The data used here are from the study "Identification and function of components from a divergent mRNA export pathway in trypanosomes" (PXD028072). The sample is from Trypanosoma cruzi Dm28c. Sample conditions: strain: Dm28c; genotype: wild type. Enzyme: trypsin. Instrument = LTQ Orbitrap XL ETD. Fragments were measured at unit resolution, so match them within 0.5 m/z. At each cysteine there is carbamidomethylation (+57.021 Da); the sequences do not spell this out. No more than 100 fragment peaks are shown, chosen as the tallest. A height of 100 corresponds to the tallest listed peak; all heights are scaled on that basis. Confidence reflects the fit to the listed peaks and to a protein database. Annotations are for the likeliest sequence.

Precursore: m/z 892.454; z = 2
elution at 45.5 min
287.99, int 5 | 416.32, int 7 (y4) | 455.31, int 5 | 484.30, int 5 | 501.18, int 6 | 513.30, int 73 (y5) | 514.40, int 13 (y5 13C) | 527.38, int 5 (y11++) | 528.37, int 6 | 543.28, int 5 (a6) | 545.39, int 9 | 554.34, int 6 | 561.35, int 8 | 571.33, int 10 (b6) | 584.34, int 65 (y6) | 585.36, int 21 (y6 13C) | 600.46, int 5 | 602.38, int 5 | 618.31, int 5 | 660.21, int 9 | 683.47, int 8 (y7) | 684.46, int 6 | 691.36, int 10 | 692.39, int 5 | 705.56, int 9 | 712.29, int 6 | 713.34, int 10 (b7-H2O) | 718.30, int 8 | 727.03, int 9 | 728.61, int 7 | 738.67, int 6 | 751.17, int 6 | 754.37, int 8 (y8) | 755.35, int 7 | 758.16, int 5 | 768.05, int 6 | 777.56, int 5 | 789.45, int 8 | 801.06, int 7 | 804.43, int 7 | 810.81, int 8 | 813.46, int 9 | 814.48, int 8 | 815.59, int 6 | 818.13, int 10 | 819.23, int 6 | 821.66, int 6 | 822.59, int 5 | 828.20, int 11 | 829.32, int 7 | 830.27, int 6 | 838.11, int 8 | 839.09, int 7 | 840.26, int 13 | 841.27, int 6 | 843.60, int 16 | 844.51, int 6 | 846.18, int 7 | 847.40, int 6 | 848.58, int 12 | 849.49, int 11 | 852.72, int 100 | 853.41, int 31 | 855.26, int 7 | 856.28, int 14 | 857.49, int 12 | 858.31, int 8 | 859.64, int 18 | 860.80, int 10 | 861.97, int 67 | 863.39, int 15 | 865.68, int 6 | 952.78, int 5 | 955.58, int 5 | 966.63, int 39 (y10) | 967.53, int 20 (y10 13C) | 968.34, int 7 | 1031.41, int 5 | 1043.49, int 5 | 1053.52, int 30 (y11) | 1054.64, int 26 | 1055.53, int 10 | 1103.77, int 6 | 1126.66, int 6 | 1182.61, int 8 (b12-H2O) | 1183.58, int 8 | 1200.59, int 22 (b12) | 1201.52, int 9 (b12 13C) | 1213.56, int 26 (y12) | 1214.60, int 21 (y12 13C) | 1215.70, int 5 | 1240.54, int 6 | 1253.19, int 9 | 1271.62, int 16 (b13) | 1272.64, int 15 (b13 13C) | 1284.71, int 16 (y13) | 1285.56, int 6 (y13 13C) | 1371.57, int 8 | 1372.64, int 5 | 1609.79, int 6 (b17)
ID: LVEASACSPDAVAPGALR
Confidence: 0.99
Alternative assignments: nothing close
PTMs: only the fixed ones
Calculated monoisotopic mass: 1782.8934 Da
Intensity explained: 37%
Cleavages seen: 10 of 17
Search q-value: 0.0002
Organism: Trypanosoma cruzi